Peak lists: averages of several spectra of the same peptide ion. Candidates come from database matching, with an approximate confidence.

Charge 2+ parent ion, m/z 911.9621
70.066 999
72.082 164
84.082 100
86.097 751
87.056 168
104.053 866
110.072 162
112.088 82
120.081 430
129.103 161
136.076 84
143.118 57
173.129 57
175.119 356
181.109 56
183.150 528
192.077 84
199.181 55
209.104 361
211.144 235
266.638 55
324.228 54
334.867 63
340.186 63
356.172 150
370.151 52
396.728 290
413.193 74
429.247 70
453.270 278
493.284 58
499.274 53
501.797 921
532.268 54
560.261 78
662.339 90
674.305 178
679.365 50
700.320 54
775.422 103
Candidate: AHFGFNM[+15.9949]PILYNARR (confidence 99%)
From protein: Glyoxylate/hydroxypyruvate reductase B (ghrB, P37666); Position in protein: 164-178; Protein's organism: Escherichia coli
Matched peaks:
175.119	y1
679.365	y5
453.270	y7^2
501.797	y8^2
209.104	b2
356.172	b3
413.193	b4
560.261	b5
674.305	b6
499.274	y4-NH3
662.339	y5-NH3
775.422	y6-NH3
493.284	y8-NH3^2
181.109	a2
532.268	a5
183.150	PI-CO internal
211.144	PI internal
324.228	PIL internal
70.066	P immonium
86.097	L/I immonium
87.056	N immonium
104.053	M immonium
110.072	H immonium
112.088	R-NH3 immonium
120.081	F immonium
136.076	Y immonium

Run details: The sample was sourced from Escherichia coli. Peptides were fragmented with HCD.